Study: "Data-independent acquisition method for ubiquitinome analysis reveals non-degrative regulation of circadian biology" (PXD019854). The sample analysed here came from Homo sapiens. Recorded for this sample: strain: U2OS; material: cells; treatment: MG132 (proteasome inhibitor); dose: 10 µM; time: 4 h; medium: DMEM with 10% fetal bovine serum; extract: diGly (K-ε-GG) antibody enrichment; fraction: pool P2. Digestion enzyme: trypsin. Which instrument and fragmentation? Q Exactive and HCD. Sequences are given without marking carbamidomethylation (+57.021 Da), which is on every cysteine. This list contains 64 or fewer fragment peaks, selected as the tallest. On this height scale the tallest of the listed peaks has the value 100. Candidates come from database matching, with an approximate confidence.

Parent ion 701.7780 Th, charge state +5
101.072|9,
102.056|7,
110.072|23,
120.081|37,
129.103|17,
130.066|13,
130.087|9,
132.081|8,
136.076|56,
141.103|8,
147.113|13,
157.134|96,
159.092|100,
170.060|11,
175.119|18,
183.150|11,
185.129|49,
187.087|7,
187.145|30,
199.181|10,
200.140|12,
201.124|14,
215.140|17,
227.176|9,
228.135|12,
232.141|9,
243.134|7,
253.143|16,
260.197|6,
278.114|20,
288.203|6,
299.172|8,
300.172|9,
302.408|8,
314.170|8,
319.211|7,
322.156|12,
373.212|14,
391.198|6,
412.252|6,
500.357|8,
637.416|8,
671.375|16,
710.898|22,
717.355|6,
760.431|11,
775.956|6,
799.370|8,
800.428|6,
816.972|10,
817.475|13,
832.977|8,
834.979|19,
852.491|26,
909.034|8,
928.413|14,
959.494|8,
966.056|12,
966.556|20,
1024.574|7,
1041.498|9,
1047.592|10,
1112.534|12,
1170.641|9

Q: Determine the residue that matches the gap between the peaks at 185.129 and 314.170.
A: Observed difference: 129.041. Matching residue: glutamate (E). Residue mass: 129.043.

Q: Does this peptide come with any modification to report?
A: None.

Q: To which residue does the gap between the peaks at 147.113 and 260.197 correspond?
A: Spacing 113.084 -> leucine or isoleucine (L/I), residue mass 113.084.

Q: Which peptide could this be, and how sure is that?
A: ALELDRNNADLWYNLAIVHIELKEPNEALK
Estimated confidence: near certain

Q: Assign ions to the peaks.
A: 102.056 Imm-E, 110.072 Imm-H, 129.103 y1-H2O, 130.087 y1-NH3, 136.076 Imm-Y, 147.113 y1, 157.134 a2, 159.092 Imm-W, 185.129 b2, 200.140 NL-CO internal, 215.140 LE-CO internal, 228.135 NL internal, 243.134 LE internal, 260.197 y2, 278.114 YN internal, 299.172 NLA internal, 300.172 LW internal, 314.170 b3, 391.198 YNL internal, 671.375 y6, 710.898 y12^2, 760.431 y13^2, 816.972 y14^2, 817.475 y14^2 isotope, 852.491 y15^2, 909.034 y16^2, 966.056 y17^2, 966.556 y17^2 isotope, 1024.574 y9-NH3, 1047.592 y18^2, 1112.534 b10, 1170.641 y10

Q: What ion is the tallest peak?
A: Ion: Imm-W. m/z: 159.092. Corresponds to the immonium ion of tryptophan.

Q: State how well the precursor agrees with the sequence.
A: Calculated m/z: 701.7755; error: +3.5 ppm.

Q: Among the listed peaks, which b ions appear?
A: b2, b3 and b10.

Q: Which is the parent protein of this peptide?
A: Protein O-mannosyl-transferase TMTC3 (TMTC3, Q6ZXV5), residues 589 to 618.